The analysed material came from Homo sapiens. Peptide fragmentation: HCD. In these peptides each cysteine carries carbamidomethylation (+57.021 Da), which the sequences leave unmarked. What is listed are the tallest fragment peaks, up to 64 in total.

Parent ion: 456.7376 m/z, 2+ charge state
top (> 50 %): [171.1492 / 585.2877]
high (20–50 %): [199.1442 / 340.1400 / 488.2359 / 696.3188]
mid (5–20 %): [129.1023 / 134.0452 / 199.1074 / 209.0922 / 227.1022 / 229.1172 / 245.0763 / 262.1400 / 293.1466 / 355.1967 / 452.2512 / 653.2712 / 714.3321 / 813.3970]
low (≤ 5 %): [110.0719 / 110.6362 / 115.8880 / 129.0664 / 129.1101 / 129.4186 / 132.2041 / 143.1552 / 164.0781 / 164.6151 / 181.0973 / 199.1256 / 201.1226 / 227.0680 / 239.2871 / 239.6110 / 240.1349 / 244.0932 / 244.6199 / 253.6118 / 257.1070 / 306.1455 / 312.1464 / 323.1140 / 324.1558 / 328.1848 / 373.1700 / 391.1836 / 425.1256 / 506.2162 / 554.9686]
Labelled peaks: 134.0452 = y1 +D; 262.1400 = y2 +K; 391.1836 = y3 +E; 488.2359 = y4 +P; 244.6199 = y4 2+; 585.2877 = y5 +P; 293.1466 = y5 2+; 714.3321 = y6 +E; 813.3970 = y7 +V; 199.1442 = b2 +VV; 328.1848 = b3 +E; 373.1700 = y3-H2O; 696.3188 = y6-H2O; 171.1492 = a2; 199.1074 = int. EP-CO; 201.1226 = int. VE-CO; 209.0922 = int. EP-H2O; 227.1022 = int. EP; 229.1172 = int. VE; 306.1455 = int. EPP-H2O; 324.1558 = int. EPP; 355.1967 = int. PEK; 452.2512 = int. PPEK
Match: VVEPPEKD
Conf.: 99%
Calculated mass: 911.4600 Da; Explained intensity: 80%; Cleavages seen: 7 of 7; Source protein: Proline-rich acidic protein 1 (PRAP1, Q96NZ9); Location: 49-56; Organism: Homo sapiens; Precursor neutral mass: 911.461 Da; Residues the ladder does not order: none